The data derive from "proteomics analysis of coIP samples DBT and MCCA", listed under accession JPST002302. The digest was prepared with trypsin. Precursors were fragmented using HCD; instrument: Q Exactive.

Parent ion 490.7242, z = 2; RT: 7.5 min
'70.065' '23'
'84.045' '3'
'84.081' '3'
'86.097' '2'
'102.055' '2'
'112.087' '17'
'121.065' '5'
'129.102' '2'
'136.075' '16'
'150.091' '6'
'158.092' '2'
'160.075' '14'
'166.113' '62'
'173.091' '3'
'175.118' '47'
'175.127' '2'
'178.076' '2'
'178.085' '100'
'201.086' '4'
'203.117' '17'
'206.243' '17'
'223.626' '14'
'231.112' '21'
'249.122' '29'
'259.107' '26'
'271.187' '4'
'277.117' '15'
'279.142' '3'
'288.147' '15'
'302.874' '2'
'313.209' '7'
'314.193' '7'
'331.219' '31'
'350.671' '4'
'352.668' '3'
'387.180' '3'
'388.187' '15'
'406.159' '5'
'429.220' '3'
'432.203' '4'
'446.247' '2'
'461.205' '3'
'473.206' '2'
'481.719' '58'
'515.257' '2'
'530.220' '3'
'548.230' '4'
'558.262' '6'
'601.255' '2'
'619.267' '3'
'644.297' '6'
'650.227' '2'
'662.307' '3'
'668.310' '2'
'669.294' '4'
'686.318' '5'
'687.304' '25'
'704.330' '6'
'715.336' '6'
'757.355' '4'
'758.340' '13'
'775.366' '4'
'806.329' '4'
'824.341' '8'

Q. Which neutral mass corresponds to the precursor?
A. 979.434 Da. Working: subtract the proton mass 1.00728 from the m/z, then multiply by 2.

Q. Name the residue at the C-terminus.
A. R, arginine.

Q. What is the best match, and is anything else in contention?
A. [Acetyl]-YAEEDRR
How sure: highly likely, 90%
Not ruled out: none in contention

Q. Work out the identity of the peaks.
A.
a(1)	178.085
precursor-H2O(2+)	481.719
y(1)	175.118
y(2)	331.219
a(2)	249.122
b(2)-H2O	259.107
y(5)-NH3	687.304
imm(R-NH3)	112.087
imm(Y)	136.075
y(6)(2+)	388.187
y(4)(2+)	288.147
b(2)	277.117
y(6)-NH3	758.340
y(2)-H2O	313.209
y(2)-NH3	314.193
y(5)	704.330
y(4)-NH3	558.262
b(3)	406.159
y(5)-H2O	686.318
internal AE	201.086
y(6)-H2O	757.355
y(6)	775.366
b(6)	806.329
y(5)(2+)	352.668
internal EEDR	530.220
imm(E-H2O)	84.045
y(3)-NH3	429.220
internal AE-CO	173.091
y(4)-H2O(2+)	279.142
y(1)-NH3	158.092
b(5)	650.227
imm(E)	102.055
y(3)	446.247

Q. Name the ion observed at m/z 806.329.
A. The ion observed at m/z 806.329 is b(6). It represents the first 6 residues (YAEEDR), charge 1+.

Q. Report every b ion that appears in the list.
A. b2, b3, b5 and b6.

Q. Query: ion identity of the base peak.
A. mz=178.085; ion=a(1); description=the first residue (Y), charge 1+, minus CO